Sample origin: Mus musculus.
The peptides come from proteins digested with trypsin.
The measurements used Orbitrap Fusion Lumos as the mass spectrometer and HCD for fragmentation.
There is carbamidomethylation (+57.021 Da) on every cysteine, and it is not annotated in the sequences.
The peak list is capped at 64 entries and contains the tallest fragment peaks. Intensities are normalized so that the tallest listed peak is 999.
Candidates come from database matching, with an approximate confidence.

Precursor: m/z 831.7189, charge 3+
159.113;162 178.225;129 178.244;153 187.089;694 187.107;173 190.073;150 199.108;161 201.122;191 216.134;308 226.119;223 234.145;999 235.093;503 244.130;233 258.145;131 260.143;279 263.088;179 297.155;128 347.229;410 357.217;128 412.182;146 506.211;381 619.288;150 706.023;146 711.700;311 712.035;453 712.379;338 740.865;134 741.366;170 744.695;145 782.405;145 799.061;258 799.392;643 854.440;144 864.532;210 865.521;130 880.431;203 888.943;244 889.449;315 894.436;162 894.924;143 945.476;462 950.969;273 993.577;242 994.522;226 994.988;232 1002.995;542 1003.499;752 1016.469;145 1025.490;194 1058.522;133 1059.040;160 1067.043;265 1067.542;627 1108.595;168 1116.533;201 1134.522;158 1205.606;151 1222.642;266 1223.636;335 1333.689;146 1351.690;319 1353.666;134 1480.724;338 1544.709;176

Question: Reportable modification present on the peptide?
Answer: Yes, the peptide bears phosphorylation on S6.

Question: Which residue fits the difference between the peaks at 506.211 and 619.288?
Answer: Taking the difference yields 113.077, in agreement with leucine or isoleucine (L/I), residue mass 113.084.

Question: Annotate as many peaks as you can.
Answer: 234.145 y2, 347.229 y3, 864.532 y7, 993.577 y8, 1108.595 y9, 1222.642 y10, 1351.690 y11, 1480.724 y12, 740.865 y12^2+, 854.440 y14^2+, 263.088 b2, 506.211 b4, 619.288 b5, 216.134 y2-18, 1205.606 y10-17, 1333.689 y11-18, 888.943 y15-98^2+, 945.476 y16-98^2+, 1002.995 y17-98^2+, 1067.043 y18-98^2+, 187.089 b3-18^2+, 235.093 a2, 799.061 prec-98^3+, 201.122 internal-LS, 244.130 internal-KD, 260.143 internal-MK, 741.366 y12^2+ isotope, 799.392 prec-98^3+ isotope, 889.449 y15-98^2+ isotope, 1003.499 y17-98^2+ isotope, 1067.542 y18-98^2+ isotope, 1223.636 y10 isotope

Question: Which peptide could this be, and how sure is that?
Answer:
  MMKDIS(ph)NLEENDETRFILSK (very high)

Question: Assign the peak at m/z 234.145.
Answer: The signal at m/z 234.145 corresponds to y2, namely the last 2 residues (SK), charge 1+.

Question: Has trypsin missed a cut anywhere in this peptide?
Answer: 2 found, after K3 and R15.

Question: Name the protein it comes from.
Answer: Sodium-dependent neutral amino acid transporter SLC6A17 (Slc6a17, Q8BJI1), residues 660 to 679.

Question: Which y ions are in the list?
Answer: y2, y3, y7, y8, y9, y10, y11, y12 and y14.